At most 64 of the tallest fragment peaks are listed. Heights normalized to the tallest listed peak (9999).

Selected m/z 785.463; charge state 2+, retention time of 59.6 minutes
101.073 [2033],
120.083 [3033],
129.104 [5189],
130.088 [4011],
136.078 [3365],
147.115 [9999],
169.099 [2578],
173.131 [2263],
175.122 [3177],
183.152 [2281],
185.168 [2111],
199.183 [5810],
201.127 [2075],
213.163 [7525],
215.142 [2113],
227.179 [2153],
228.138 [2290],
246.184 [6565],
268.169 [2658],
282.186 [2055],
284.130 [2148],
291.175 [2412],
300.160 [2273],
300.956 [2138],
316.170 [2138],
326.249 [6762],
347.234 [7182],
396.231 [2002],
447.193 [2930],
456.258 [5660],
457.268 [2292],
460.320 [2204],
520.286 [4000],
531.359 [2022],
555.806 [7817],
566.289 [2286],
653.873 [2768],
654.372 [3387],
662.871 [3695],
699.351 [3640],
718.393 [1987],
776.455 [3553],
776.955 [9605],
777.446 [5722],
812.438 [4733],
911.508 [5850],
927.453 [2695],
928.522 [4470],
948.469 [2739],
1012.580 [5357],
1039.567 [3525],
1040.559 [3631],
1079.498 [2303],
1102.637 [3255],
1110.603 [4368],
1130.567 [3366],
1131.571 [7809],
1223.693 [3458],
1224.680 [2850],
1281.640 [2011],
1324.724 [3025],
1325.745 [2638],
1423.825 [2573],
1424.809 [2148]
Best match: RDALNEIVQALTVK
Match probability: 0.99
Molecular formula: C68H120N20O22
Cleavages seen: 9 of 13
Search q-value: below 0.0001
Order not shown by the fragments: R1-L4, N5-E6
Explained peaks:
147.115 y(1)
246.184 y(2)
347.234 y(3)
460.320 y(4)
531.359 y(5)
456.258 b(4)
699.351 b(6)
812.438 b(7)
911.508 b(8)
1039.567 b(9)
520.286 b(9)++
1110.603 b(10)
555.806 b(10)++
1223.693 b(11)
662.871 b(12)++
129.104 y(1)-H2O
130.088 y(1)-NH3
653.873 b(12)-H2O++
776.455 p-H2O++
776.955 p-NH3++
300.160 int. DAL
101.073 immonium Q
654.372 b(12)-H2O++ iso1

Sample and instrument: Experimental condition: material: bacterial cells; medium: meat simulation medium; time: exponential growth phase. Protein cleavage by trypsin. Tandem mass spectra were obtained on Q Exactive HF-X by means of HCD fragmentation.